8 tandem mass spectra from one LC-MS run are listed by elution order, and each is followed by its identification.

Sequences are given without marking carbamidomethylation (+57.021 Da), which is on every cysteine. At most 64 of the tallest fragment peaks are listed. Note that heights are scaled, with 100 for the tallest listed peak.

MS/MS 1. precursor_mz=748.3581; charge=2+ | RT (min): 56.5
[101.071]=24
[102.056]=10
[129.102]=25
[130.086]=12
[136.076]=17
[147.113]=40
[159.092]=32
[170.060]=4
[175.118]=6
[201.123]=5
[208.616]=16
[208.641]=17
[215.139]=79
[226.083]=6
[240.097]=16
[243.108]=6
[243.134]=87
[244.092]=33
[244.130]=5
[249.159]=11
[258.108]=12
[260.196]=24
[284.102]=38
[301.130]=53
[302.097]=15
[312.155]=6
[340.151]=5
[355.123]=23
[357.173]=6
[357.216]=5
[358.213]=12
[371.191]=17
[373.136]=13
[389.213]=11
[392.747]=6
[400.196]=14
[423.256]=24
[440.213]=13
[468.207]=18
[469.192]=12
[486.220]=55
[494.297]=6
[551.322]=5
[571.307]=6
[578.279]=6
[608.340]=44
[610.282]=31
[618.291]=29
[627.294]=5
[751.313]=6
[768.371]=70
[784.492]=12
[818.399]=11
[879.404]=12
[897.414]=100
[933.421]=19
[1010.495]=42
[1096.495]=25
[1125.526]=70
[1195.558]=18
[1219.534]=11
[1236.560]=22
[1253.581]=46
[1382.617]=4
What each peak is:
101.071	imm. Q
102.056	imm. E
129.102	y1-H2O
130.086	y1-NH3
136.076	imm. Y
147.113	y1
215.139	a2
240.097	internal-EQ-H2O
243.134	b2
244.092	internal-QD
258.108	internal-EQ
260.196	y2
355.123	internal-EQD-H2O
371.191	b3
373.136	internal-EQD
423.256	y3
468.207	b4-H2O
469.192	b4-NH3
486.220	b4
494.297	y4
551.322	y5
608.340	y6
618.291	y11-H2O^2
627.294	y11^2
768.371	y7
879.404	y8-H2O
897.414	y8
1010.495	y9
1125.526	y10
1236.560	y11-NH3
1253.581	y11
1382.617	y12
Peptide: IEQDIECGGAYIK
Conf.: 99%

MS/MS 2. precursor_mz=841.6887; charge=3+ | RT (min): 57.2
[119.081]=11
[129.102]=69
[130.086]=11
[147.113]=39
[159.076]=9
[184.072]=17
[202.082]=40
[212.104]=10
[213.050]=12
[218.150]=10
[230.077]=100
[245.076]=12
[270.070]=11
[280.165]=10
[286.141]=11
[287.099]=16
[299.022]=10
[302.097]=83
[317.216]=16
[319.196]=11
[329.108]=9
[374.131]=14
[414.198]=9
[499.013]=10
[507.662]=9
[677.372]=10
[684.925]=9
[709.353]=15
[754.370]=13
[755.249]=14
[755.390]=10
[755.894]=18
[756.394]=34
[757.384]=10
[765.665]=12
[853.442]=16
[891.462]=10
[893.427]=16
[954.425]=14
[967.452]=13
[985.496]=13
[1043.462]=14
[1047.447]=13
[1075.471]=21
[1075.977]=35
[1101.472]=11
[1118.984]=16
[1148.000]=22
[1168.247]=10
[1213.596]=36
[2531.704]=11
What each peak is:
129.102	y1-H2O
130.086	y1-NH3
147.113	y1
202.082	a2
213.050	b2-NH3
218.150	y2
230.077	b2
270.070	b3-NH3
287.099	b3
319.196	y3
374.131	b4
709.353	y6
893.427	y15^2
1075.471	y18^2
1075.977	y18^2 iso1
1118.984	y19^2
Peptide: NDGSGCM[Oxidation]SIYGHKFEDENFTAK
Conf.: 90%

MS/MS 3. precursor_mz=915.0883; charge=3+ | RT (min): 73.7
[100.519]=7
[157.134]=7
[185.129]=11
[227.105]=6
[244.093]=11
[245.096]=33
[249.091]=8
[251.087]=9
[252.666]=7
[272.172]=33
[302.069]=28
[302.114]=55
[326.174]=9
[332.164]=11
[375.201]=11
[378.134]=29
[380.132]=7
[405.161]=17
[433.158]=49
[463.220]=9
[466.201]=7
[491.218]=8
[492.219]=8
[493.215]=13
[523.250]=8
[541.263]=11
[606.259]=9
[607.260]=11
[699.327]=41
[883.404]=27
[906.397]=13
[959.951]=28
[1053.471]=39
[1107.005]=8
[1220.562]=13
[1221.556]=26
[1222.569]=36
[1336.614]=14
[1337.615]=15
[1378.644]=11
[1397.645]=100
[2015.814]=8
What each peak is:
157.134	a2
185.129	b2
332.164	b3
375.201	y3
959.951	y17^2
1053.471	y9
1107.005	y19^2
1336.614	y23^2
1378.644	y12
Peptide: AIM[Oxidation]AQYMPLDSQPEVPNHTNDERA
Conf.: 90%

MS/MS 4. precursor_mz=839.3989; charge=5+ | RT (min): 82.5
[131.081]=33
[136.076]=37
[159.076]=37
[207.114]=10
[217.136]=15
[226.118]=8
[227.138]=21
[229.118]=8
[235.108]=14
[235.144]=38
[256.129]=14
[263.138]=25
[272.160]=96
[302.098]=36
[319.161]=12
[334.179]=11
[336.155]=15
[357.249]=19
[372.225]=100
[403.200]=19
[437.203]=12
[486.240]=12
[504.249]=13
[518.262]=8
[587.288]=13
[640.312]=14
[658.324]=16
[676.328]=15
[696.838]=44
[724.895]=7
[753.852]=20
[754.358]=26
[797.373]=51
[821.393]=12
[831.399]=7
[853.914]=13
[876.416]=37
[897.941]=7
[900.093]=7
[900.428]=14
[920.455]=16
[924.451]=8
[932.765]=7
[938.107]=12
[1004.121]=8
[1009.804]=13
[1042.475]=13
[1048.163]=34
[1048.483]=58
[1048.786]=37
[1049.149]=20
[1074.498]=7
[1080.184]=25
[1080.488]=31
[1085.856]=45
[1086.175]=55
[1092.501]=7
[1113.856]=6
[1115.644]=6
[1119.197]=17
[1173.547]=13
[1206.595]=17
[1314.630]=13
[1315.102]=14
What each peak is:
131.081	a2
136.076	imm. Y
159.076	b2
207.114	internal-AY-CO
226.118	internal-PQ
229.118	internal-LD
235.108	internal-AY
235.144	internal-YV-CO
263.138	internal-YV
272.160	b3
336.155	internal-TAY
372.225	y3
403.200	b4
437.203	internal-TTAY
486.240	b5-H2O
504.249	b5
587.288	b6-H2O
658.324	b7-H2O
676.328	b7
696.838	y13^2
753.852	y14^2
754.358	y14^2 iso1
797.373	y15^2
821.393	b8-H2O
853.914	y16^2
876.416	y25^3
900.093	y26^3
900.428	y26^3 iso1
920.455	b9-H2O
924.451	y9
938.107	y27^3
1009.804	y29^3
1074.498	y21-NH3^2
Peptide: SALMTTAYVLDNTNAPLHDAADNSLSNPYAHGSGHVDPQK
Conf.: 90%

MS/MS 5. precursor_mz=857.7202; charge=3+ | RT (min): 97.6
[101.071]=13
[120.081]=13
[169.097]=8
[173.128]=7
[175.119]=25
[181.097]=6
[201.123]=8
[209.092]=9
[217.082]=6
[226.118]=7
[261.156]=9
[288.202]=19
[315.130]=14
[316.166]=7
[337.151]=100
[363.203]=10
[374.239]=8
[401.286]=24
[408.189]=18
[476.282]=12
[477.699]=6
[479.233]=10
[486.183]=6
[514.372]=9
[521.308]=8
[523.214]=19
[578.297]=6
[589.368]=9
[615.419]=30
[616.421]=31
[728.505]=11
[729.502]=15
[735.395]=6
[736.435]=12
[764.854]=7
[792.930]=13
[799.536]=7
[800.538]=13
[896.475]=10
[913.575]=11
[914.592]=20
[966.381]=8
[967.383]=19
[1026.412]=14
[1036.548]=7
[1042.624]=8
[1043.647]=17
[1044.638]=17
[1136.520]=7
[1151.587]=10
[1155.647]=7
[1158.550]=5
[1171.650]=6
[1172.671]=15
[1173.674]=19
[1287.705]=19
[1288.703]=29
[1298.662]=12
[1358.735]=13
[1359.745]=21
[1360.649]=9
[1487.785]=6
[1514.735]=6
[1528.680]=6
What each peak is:
101.071	a1
120.081	imm. F
175.119	y1
363.203	y3
476.282	y4
477.699	b8-H2O^2
589.368	y5
736.435	y6
764.854	y13^2
896.475	y7
1026.412	b9-NH3
1158.550	y9
1528.680	y13
Peptide: QQAMDHFNAPASDDFCFLLSTR
Conf.: 90%
Probably co-isolated: EPQADEENAITLLIR, 2+, precursor 856.45. Ions: y2 288.202, y3 401.286, y4 514.372, y5 615.419, y6 728.505, y7 799.536, y9 1042.624

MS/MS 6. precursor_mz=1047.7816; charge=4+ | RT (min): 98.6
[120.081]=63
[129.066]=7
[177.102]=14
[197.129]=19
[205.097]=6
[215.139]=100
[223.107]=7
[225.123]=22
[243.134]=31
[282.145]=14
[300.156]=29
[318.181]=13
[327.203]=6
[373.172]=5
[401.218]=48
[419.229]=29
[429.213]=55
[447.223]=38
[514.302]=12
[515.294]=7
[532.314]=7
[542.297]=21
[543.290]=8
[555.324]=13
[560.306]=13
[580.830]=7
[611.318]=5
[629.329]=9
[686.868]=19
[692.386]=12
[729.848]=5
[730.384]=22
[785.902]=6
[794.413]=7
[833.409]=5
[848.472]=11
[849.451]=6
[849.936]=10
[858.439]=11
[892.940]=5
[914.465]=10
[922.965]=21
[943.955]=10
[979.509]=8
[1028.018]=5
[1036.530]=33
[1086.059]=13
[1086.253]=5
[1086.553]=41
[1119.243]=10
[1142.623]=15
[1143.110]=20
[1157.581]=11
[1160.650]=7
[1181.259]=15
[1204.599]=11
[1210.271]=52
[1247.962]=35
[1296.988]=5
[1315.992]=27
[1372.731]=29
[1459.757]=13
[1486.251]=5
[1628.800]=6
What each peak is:
120.081	imm. F
177.102	internal-GF-CO
205.097	internal-GF
215.139	a2
225.123	b2-H2O
243.134	b2
282.145	b3-H2O
300.156	b3
318.181	internal-IGF
327.203	internal-NVL
373.172	internal-SADV
419.229	a4
429.213	b4-H2O
447.223	b4
532.314	a5
542.297	b5-H2O
555.324	y5
560.306	b5
580.830	y11^2
629.329	b6-H2O
686.868	y13^2
692.386	y6
730.384	y14^2
785.902	y15-NH3^2
794.413	y15^2
833.409	b8
848.472	y8
849.936	y16-NH3^2
858.439	y16^2
914.465	b9-H2O
922.965	y17^2
943.955	b18-H2O^2
979.509	y18^2
1028.018	y19-NH3^2
1036.530	y19^2
1086.059	y20^2
1119.243	y31^3
1157.581	y32^3
1160.650	y11
1181.259	y33^3
1210.271	y34^3
1247.962	y35^3
1296.988	y36^3
1315.992	y37^3
1372.731	y13
1459.757	y14
1486.251	y27^2
Peptide: EIGFISADVGLDADKCNVLVNIEQQSPDIAQGVHGHLTK
Conf.: 99%

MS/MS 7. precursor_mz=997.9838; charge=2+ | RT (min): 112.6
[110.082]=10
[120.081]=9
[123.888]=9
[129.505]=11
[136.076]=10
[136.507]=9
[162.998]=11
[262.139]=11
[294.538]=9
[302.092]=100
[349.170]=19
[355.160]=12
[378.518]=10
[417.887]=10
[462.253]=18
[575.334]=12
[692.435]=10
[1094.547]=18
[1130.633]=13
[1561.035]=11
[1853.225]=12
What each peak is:
262.139	y2
349.170	y3
462.253	y4
575.334	y5
1094.547	y10
Peptide: TSNLNEELGM[Oxidation]VDTILSDK
Conf.: 90%

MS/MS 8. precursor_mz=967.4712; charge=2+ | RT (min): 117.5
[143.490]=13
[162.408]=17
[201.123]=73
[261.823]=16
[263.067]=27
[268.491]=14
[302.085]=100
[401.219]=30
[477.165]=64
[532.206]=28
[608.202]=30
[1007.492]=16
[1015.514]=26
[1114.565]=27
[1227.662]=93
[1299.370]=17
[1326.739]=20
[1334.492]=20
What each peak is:
201.123	internal-VT
263.067	internal-M[Oxidation]D
477.165	b4
608.202	b5
1015.514	y8
1114.565	y9
1227.662	y10
1326.739	y11
Peptide: DVM[Oxidation]DMVLVTQYFDTLK
Conf.: 85%

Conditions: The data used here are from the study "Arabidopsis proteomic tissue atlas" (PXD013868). The analysed material came from Arabidopsis thaliana. Conditions of this sample: strain: Columbia-0; genotype: wild type. Enzymatic digestion was performed using trypsin. Setup: Q Exactive HF, HCD.